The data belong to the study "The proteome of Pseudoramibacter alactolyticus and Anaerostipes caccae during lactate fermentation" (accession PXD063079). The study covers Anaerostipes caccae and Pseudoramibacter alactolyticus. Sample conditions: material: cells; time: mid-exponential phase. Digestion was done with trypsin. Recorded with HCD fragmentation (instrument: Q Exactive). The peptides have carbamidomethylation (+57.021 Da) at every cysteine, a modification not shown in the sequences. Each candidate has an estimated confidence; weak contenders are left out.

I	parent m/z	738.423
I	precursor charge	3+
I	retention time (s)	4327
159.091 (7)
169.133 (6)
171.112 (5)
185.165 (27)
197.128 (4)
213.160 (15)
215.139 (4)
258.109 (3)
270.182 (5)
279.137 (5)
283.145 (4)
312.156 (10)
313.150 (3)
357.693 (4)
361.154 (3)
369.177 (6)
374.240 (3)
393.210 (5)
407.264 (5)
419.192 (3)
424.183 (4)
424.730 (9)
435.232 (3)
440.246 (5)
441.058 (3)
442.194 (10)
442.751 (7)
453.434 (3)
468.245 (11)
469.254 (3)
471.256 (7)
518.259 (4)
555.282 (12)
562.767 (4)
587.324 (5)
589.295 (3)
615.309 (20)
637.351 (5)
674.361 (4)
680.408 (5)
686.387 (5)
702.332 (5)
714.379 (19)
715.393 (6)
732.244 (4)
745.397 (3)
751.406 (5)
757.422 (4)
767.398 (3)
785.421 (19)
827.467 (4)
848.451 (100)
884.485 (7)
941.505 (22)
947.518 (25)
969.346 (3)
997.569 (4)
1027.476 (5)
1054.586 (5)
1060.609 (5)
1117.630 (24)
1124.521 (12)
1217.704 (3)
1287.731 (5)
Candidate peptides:
#1 VLPVDGVFVAVGIVPNTELFK: 99%
Chemical formula: C106H169N23O28
Cleavages seen: 12 of 20
Protein: Thioredoxin reductase (trxB, E6MEP7)
Species: Pseudoramibacter alactolyticus
Neutral mass: 2212.247 Da
Order taken from the database: V1-L2, P3-V7, T17-E18, L19-K21
Marked peaks: 848.451 y7 | 185.165 a2 | 947.518 y8 | 1117.630 y10 | 615.309 int PVDGVF | 213.160 b2 | 468.245 int PVDGV | 312.156 int PVD | 442.194 int PNTE | 424.730 y7²⁺ | 169.133 int PV-CO | 369.177 int PVDG | 171.112 int VA | 407.264 y3 | 751.406 y6 | 637.351 y5 | 1060.609 y9 | 680.408 b7 | 1287.731 y12 | 270.182 int VAV | 827.467 b8 | 997.569 b10 | 197.128 int PV | 419.192 int DGVF | 313.150 int PNT